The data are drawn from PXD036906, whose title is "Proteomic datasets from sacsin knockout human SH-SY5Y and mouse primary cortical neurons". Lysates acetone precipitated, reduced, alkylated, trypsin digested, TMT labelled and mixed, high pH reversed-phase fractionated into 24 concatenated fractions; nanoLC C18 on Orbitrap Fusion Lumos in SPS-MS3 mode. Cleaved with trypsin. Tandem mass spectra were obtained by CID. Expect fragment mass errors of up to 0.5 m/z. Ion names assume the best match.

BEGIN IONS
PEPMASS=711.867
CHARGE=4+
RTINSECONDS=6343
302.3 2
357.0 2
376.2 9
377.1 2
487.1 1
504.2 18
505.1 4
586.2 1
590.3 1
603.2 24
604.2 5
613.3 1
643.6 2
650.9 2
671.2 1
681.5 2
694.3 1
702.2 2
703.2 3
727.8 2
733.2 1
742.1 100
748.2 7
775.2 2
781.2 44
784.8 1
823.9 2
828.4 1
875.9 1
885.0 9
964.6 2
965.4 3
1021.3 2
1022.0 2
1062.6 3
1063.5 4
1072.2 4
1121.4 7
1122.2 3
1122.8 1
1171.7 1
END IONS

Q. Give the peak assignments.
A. y1 (376.2), y1 M+1 (377.1), y2 (504.2), y2 M+1 (505.1), y3 (603.2), y3 M+1 (604.2), y4 (702.2), b10(2+) (727.8), b18(3+) (781.2), b13(2+) (885.0), b16(2+) (1072.2), b17(2+) (1121.4)

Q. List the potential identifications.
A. (tmt)-MGFC(cam)TDREDINSLC(cam)LTVVQK(tmt) (prob. 0.99)

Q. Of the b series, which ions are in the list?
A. b10, b13, b16, b17 and b18.

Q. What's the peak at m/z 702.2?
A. The identity of the m/z 702.2 peak is y4: the last 4 residues (VVQK), charge 1+.

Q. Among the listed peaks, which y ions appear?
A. y1, y2, y3 and y4.

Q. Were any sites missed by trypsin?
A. Missed cleavage count: 1; located after R7.